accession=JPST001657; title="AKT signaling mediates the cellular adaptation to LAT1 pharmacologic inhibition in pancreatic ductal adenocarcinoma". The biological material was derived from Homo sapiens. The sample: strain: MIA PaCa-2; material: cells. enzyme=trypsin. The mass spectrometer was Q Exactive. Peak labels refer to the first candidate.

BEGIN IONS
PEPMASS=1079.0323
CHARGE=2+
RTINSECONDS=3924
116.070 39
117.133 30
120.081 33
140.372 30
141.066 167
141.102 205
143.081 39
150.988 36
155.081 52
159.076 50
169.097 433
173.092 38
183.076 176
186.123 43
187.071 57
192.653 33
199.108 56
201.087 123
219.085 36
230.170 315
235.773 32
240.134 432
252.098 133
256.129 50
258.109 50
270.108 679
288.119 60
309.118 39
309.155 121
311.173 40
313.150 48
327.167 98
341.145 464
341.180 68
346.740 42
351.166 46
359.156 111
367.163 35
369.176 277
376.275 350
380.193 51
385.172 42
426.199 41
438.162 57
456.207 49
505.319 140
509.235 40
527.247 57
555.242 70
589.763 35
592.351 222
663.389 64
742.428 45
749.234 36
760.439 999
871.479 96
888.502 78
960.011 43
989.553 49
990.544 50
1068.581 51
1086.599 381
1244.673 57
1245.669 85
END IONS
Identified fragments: [(376.275, "y1 +K(tmt)"), (505.319, "y2 +E"), (592.351, "y3 +S"), (663.389, "y4 +A"), (760.439, "y5 +P"), (888.502, "y6 +Q"), (989.553, "y7 +T"), (1086.599, "y8 +P"), (1244.673, "y10 +GT"), (201.087, "b2 +(ac)-SA"), (288.119, "b3 +S"), (359.156, "b4 +A"), (456.207, "b5 +P"), (527.247, "b6 +A"), (742.428, "y5-H2O"), (871.479, "y6-NH3"), (1068.581, "y8-H2O"), (183.076, "b2-H2O"), (270.108, "b3-H2O"), (341.145, "b4-H2O"), (509.235, "b6-H2O"), (173.092, "a2"), (141.066, "internal-AS-H2O"), (141.102, "internal-AP-CO"), (143.081, "internal-AA"), (159.076, "internal-AS"), (169.097, "internal-AP"), (187.071, "internal-EG"), (199.108, "internal-TP"), (240.134, "internal-APA"), (256.129, "internal-SAP"), (258.109, "internal-AEG"), (309.155, "internal-PTQ-H2O"), (311.173, "internal-APAA"), (327.167, "internal-PTQ"), (369.176, "internal-PAAE"), (385.172, "internal-EGTP"), (426.199, "internal-PAAEG"), (555.242, "internal-PAAEGE"), (230.170, "intact tag"), (1245.669, "y10 isotope")]
Peptide: (ac)-SASAPAAEGEGTPTQPASEK(tmt) (near certain, 99%)
Modified residues: acetylation on the N-terminus and a TMT 6/10/11-plex tag on K20; Molecular formula: C87[13C]4H146N23[15N]O36; Calculated monoisotopic mass: 2156.0436 Da; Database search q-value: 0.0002; Protein match: Protein DEK (DEK, P35659); Residues: 2-21; Species: Homo sapiens; Measured neutral mass: 2156.050 Da; Order not fixed by the main ion series: S1-A2, A7-E10, G11-T12